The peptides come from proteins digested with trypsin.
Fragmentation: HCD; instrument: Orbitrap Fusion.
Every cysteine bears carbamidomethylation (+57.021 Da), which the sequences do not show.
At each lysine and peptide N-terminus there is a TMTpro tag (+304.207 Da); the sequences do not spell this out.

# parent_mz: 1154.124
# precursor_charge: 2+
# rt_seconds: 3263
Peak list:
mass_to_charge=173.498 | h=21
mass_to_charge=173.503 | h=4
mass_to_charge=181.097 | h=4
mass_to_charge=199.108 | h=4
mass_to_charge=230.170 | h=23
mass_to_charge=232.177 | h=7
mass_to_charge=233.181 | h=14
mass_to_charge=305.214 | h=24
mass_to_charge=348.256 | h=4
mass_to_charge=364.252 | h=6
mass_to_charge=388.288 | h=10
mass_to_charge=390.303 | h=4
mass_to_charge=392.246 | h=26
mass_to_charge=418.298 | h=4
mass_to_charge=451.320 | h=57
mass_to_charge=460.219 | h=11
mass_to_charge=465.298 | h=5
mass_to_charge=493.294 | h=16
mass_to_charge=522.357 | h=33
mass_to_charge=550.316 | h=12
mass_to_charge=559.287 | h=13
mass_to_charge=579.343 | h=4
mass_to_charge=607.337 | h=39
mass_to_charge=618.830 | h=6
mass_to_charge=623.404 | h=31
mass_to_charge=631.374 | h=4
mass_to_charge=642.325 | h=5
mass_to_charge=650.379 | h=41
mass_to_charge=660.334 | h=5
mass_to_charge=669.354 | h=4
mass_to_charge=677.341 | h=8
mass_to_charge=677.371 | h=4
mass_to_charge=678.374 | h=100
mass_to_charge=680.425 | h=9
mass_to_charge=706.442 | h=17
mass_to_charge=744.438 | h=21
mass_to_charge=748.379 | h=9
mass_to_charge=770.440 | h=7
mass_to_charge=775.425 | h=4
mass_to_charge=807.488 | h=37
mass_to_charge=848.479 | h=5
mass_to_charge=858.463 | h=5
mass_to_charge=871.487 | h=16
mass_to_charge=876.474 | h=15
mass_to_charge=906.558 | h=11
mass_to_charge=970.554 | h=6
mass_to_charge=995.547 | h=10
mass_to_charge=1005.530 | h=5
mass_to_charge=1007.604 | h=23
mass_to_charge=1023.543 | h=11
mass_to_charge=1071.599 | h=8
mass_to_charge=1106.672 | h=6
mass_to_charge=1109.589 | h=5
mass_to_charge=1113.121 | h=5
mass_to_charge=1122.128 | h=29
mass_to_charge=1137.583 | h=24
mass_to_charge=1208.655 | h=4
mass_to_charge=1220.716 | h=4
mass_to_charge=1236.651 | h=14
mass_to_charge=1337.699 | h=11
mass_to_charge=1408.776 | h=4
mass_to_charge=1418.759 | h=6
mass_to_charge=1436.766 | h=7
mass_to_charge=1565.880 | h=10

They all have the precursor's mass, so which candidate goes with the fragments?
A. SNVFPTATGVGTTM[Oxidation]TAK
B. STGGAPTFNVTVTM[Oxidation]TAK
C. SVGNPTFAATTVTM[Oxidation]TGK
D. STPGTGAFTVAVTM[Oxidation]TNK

B.

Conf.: confident
Matched peaks: {"y1": 451.32, "y2": 522.36, "y3": 623.40, "y4": 770.44, "y5": 871.49, "y6": 970.55, "y7": 1071.60, "b1": 392.25, "b2": 493.29, "b3": 550.32, "b4": 607.34, "b5": 678.37, "b6": 775.43, "b7": 876.47, "b8": 1023.54, "b9": 1137.58, "b10": 1236.65, "b11": 1337.70, "b12": 1436.77, "y4-CH4SO": 706.44, "y5-CH4SO": 807.49, "y6-CH4SO": 906.56, "y7-CH4SO": 1007.60, "y8-CH4SO": 1106.67, "y9-CH4SO": 1220.72, "y12-CH4SO": 1565.88, "b7-H2O": 858.46, "b8-H2O": 1005.53, "b12-H2O": 1418.76, "a1": 364.25, "a2": 465.30, "a4": 579.34, "a5": 650.38, "a7": 848.48, "a8": 995.55, "a9": 1109.59, "a10": 1208.66, "a12": 1408.78, "p-CH4SO++": 1122.13, "PT-H2O internal": 181.10, "PT internal": 199.11, "PTFN internal": 460.22, "PTFNV internal": 559.29, "PTFNVT internal": 660.33, "intact tag": 305.21}